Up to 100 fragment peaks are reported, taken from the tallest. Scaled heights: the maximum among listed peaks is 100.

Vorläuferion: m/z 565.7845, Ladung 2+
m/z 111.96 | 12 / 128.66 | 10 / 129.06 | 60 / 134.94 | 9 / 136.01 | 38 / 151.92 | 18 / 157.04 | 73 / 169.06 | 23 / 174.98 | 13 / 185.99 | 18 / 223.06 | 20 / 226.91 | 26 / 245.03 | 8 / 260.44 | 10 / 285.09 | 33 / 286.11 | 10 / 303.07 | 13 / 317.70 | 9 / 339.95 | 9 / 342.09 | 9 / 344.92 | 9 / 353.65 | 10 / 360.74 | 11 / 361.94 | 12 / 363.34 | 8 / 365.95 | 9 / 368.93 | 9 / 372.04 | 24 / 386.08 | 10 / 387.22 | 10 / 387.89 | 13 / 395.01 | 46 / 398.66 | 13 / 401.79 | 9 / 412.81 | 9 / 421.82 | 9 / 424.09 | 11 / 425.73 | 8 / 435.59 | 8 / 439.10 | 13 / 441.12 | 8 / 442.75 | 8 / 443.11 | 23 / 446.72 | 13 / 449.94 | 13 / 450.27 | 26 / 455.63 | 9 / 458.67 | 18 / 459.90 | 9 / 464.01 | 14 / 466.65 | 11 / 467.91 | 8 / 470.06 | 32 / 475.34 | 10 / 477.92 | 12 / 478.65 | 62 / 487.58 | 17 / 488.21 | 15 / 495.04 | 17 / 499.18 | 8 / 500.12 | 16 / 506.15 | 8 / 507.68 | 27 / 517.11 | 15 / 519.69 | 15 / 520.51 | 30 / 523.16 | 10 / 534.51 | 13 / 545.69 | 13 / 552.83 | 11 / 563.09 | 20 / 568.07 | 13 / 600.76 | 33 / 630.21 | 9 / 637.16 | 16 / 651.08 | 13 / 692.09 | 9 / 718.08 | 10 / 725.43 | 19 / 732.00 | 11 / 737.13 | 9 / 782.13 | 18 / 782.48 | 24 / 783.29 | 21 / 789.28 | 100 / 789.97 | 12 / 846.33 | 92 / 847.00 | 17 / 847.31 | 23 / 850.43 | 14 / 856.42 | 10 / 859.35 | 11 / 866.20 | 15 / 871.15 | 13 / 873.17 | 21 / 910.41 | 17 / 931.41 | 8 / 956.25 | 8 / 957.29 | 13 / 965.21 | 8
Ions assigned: a2 129.06, b2 157.04, y1 174.98, b3 285.09, y2 303.07, b4 342.09, y6++ 395.01, b5 439.10, y3 450.27, y6 789.28, y7 846.33
Ranked matches: {"GVQGPELM[+15.9949]QR": "99%"}
Mods: oxidation on M8
Monoisotopic mass: 1129.5550 Da
Error: -0.5 ppm
Bonds covered: 7 of 9
Observed mass: 1129.554 Da

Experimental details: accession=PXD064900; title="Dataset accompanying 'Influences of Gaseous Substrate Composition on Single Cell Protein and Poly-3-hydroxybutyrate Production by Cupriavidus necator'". The specimen is from Cupriavidus necator H16. Protease used: trypsin. Measurements were performed with Orbitrap Fusion Lumos as the instrument. Low-resolution MS/MS; allow 0.5 m/z on fragment masses.